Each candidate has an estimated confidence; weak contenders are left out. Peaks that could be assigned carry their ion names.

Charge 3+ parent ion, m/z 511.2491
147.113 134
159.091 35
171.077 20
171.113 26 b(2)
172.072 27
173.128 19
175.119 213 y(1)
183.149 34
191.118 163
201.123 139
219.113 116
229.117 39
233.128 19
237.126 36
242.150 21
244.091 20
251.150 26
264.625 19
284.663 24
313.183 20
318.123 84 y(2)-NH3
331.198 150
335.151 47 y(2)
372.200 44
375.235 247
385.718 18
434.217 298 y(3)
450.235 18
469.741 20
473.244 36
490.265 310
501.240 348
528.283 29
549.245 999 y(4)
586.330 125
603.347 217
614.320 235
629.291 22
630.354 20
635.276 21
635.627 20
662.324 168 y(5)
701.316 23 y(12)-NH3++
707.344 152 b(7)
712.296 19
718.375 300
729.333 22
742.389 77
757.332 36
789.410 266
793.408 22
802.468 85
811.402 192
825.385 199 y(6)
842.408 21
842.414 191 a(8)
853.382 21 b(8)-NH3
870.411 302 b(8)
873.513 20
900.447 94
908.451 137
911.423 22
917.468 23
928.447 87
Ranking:
- IGLHDGNYLDVC[Carbamidomethyl]R [0.99]
Modifications: carbamidomethylation on C12; Calculated mass: 1530.7249 Da; Bond coverage: 7 of 12; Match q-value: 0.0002; Protein match: PCI domain-containing protein (rpn-5, Q19324); Position in protein: 258-270; Measured neutral mass: 1530.725 Da; Order not fixed by the main ion series: I1-G2, L3-N7

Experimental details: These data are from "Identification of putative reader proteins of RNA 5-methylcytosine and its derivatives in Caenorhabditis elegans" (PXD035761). The sample was sourced from Caenorhabditis elegans. Recorded for this sample: material: whole worm lysate, RNA bait pulldown; time: gravid adult; medium: NGM plates with E. coli HB101. For digestion, trypsin was used. The peptides were measured on Q Exactive. Fragments with a clear isotope pattern were recalculated as singly charged ions.